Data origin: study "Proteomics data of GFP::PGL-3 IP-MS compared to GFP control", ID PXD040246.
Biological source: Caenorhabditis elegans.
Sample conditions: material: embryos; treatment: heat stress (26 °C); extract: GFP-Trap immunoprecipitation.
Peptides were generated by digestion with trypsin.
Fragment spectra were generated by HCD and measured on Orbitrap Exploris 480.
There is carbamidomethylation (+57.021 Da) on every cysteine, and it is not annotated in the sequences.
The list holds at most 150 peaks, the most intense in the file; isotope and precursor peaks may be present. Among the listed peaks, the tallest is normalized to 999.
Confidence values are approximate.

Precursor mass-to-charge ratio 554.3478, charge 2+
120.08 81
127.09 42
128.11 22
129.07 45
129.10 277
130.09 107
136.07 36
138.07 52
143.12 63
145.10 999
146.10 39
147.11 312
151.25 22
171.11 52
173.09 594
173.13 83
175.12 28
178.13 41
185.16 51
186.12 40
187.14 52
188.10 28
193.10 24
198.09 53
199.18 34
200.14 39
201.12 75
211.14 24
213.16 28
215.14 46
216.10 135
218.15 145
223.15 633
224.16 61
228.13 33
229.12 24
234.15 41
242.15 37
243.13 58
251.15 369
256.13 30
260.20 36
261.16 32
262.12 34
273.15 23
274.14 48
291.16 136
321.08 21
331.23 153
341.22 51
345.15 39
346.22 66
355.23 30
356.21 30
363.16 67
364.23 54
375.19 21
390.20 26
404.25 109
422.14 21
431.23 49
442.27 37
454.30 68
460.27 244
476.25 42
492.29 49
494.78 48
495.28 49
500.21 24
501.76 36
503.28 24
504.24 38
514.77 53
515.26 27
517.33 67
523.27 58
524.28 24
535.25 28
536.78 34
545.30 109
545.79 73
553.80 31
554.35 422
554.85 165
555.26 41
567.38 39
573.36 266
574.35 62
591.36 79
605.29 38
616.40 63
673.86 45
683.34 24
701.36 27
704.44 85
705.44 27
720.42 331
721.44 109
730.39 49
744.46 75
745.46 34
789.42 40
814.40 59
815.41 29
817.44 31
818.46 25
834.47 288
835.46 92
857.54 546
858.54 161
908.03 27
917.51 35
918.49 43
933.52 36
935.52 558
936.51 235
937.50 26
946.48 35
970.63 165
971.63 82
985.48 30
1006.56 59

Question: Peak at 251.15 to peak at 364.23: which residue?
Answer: The spacing comes out at 113.08. That corresponds to leucine or isoleucine (L/I), residue mass 113.08.

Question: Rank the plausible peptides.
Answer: {"HIIQVLLGSK": "99%"}

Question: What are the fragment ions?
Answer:
147.11  y1
234.15  y2
291.16  y3
404.25  y4
517.33  y5
616.40  y6
744.46  y7
857.54  y8
970.63  y9
251.15  b2
364.23  b3
492.29  b4
591.36  b5
704.44  b6
129.10  y1-H2O
130.09  y1-NH3
273.15  y3-H2O
274.14  y3-NH3
346.22  b3-H2O
223.15  a2
554.35  parent 2+
341.22  int. IQV
355.23  int. IIQ
454.30  int. IIQV
224.16  a2 isotope
554.85  parent 2+ isotope
745.46  y7 isotope
858.54  y8 isotope
971.63  y9 isotope

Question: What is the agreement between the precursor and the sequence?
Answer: The expected m/z is 554.3479, making the error -0.1 ppm.

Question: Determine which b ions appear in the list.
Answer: b2, b3, b4, b5 and b6.

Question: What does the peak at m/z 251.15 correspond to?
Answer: m/z 251.15 is b2: the first 2 residues (HI), charge 1+.

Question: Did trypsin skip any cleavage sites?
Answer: Count: 0.